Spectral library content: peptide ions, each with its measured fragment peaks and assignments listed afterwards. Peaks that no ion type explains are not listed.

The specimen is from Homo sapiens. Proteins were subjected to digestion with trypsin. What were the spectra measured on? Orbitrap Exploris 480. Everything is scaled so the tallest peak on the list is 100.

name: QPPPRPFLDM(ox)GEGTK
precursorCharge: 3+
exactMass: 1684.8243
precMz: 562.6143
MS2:
129.102 ... 28 [y1-H2O] | 130.086 ... 14 [y1-NH3] | 147.113 ... 26 [y1] | 208.108 ... 80 [b2-H2O] | 209.092 ... 74 [b2-NH3] |
305.182 ... 18 [y3] | 487.577 ... 10 [y13+++] | 491.245 ... 12 [y5] | 498.724 ... 12 [y9-NH3++] | 556.611 ... 46 [parent-H2O+++] |
574.283 ... 10 [y6-CH4SO] | 638.279 ... 12 [y6] | 650.336 ... 30 [y12-CH4SO++] | 682.334 ... 37 [y12++] | 689.309 ... 9 [y7-CH4SO] |
698.864 ... 90 [y13-CH4SO++] | 721.856 ... 11 [y13-H2O++] | 722.357 ... 11 [y13-H2O++ isotope] | 730.862 ... 100 [y13++] | 753.307 ... 14 [y7] |
803.419 ... 18 [b7-NH3]
Reliability: 99%

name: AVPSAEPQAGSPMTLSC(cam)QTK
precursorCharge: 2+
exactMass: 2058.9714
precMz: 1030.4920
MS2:
143.118 ... 11 [a2] | 157.097 ... 7 [internal-PS-CO] | 167.081 ... 6 [internal-PS-H2O] | 185.092 ... 21 [internal-PS] | 198.124 ... 5 [internal-PQ-CO] |
201.087 ... 6 [internal-AE] | 226.118 ... 19 [internal-PQ] | 238.118 ... 23 [internal-PSA-H2O] | 248.160 ... 7 [y2] | 256.129 ... 25 [internal-PSA] |
288.118 ... 6 [internal-SAE] | 297.155 ... 13 [internal-PQA] | 385.171 ... 100 [internal-PSAE] | 441.207 ... 8 [internal-PQAGS] | 536.250 ... 11 [y4] |
555.275 ... 12 [b6] | 610.284 ... 7 [internal-PSAEPQ] | 623.280 ... 27 [y5] | 736.364 ... 12 [y6] | 744.849 ... 7 [y14-NH3++] |
753.357 ... 51 [y14++] | 837.413 ... 14 [y7] | 936.432 ... 7 [y18-H2O++] | 936.932 ... 11 [y18-NH3++] | 945.438 ... 28 [y18++] |
945.939 ... 40 [y18++ isotope] | 1065.506 ... 53 [y9] | 1152.541 ... 13 [y10] | 1209.558 ... 40 [y11] | 1280.597 ... 29 [y12] |
1487.699 ... 8 [y14-H2O] | 1505.706 ... 97 [y14] | 1634.751 ... 6 [y15]
Reliability: 99%